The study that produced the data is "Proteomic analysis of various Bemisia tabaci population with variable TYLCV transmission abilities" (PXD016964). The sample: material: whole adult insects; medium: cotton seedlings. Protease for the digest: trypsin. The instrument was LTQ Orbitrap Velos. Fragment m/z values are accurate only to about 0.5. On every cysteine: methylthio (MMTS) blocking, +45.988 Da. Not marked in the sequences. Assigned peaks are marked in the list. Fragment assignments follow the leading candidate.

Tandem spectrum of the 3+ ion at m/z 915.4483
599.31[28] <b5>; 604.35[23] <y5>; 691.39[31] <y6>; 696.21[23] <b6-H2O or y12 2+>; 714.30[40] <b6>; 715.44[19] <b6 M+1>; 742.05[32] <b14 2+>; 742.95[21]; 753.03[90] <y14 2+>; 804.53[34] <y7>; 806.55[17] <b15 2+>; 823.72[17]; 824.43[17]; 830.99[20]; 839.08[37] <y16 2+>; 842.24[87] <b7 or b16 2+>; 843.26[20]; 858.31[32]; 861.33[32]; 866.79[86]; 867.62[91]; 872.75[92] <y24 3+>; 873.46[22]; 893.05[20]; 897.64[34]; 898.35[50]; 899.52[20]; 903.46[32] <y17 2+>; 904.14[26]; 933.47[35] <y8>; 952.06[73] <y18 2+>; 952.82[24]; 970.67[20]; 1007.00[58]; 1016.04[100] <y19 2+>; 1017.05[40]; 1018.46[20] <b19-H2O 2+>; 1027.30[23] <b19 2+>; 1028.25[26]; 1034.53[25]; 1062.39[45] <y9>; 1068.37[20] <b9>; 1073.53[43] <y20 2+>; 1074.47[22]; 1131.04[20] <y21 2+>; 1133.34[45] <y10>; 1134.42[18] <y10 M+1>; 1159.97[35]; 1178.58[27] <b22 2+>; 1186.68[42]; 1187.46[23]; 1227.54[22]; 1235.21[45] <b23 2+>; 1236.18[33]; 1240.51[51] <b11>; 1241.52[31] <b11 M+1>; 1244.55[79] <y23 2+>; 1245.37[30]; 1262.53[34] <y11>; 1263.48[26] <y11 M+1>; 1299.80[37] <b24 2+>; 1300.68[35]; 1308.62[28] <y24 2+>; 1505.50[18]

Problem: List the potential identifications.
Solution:
#1 KQVQDDKPEGDGGKEAEELSSQLEK (0.99)

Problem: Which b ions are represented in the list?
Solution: b5, b6, b9, b11, b14, b15, b19, b22, b23 and b24.

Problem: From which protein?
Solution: Uncharacterized protein (BEMITA_LOCUS731, A0A9P0EYE6), residues 41 to 65.